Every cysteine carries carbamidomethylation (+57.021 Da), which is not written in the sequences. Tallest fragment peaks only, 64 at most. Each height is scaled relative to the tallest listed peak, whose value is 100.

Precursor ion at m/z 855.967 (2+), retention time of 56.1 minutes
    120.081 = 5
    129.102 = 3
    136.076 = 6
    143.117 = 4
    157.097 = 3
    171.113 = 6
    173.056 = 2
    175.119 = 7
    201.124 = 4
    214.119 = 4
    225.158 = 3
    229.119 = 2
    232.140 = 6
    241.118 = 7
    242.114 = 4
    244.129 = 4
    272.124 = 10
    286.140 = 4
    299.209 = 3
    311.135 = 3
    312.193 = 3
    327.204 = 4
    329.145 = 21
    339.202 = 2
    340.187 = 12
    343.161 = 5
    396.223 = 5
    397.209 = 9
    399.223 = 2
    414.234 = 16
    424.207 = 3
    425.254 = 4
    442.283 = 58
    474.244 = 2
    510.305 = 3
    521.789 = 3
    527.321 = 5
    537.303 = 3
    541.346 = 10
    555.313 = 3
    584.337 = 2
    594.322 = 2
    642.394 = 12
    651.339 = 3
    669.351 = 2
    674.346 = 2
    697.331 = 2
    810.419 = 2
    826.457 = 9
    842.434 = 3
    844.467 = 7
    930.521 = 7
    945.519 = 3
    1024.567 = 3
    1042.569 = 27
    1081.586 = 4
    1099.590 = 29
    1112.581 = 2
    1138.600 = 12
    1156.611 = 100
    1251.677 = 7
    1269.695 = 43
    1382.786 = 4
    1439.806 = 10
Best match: DGVGLLGGPTW[+15.9949]TVPLGR [strong, 90%]
Modifications: oxidation on W11 | Monoisotopic mass: 1709.9101 Da | Intensity explained: 68% | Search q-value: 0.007 | Source protein: Peroxidase (OLEA9_A000398, A0A8S0QYF1) | Neutral mass: 1709.919 Da
Fragment ions: 175.119 (y1) | 232.140 (y2) | 541.346 (y5) | 642.394 (y6) | 844.467 (y7) | 945.519 (y8) | 1042.569 (y9) | 521.789 (y9²⁺) | 1099.590 (y10) | 1156.611 (y11) | 1269.695 (y12) | 1382.786 (y13) | 1439.806 (y14) | 173.056 (b2) | 272.124 (b3) | 329.145 (b4) | 555.313 (b6) | 669.351 (b8) | 425.254 (y4-NH3) | 826.457 (y7-H2O) | 1024.567 (y9-H2O) | 1081.586 (y10-H2O) | 1138.600 (y11-H2O) | 1251.677 (y12-H2O) | 311.135 (b4-H2O) | 537.303 (b6-H2O) | 594.322 (b7-H2O) | 244.129 (a3) | 527.321 (a6) | 129.102 (internal GV-CO) | 143.117 (internal GL-CO) | 157.097 (internal GV) | 171.113 (internal GL) | 201.124 (internal TV) | 214.119 (internal GVG) | 327.204 (internal GVGL)

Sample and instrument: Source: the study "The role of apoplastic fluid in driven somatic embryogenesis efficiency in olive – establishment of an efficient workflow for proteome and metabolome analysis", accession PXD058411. This sample is of Olea europaea subsp. europaea origin. Recorded for this sample: strain: cultivar Galega vulgar, embryogenic line; material: conditioned culture medium (secretome). The proteins were cleaved with trypsin. Instrument of acquisition: Orbitrap Exploris 240.